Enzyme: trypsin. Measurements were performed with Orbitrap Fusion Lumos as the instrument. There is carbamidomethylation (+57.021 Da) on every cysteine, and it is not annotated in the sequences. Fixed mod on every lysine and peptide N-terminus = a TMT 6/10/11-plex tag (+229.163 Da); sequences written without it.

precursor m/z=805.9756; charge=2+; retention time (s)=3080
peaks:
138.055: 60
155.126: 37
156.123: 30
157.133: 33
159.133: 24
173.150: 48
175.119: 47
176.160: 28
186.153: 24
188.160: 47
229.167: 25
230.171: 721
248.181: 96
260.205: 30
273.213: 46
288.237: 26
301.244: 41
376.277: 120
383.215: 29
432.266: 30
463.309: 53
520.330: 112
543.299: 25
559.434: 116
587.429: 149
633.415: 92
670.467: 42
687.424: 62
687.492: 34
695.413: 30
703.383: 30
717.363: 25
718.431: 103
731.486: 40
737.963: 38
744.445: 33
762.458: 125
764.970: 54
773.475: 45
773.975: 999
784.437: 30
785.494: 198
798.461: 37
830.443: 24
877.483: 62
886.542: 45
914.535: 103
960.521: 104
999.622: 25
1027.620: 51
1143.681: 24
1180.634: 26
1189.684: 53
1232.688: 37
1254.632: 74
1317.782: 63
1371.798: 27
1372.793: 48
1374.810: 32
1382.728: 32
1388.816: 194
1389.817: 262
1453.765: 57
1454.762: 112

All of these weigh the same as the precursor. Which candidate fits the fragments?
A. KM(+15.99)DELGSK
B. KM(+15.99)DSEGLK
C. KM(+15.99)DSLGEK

A.

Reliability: 0.99
Marked peaks: 230.171 [intact tag], 376.277 [y1], 463.309 [y2], 520.330 [y3], 559.434 [a1], 587.429 [b1], 633.415 [y4], 670.467 [b2-CH4SO], 744.445 [y5-H2O], 762.458 [y5], 773.975 [precursor-CH4SO^2], 785.494 [b3-CH4SO], 877.483 [y6], 914.535 [b4-CH4SO], 960.521 [b4-H2O], 1027.620 [b5-CH4SO]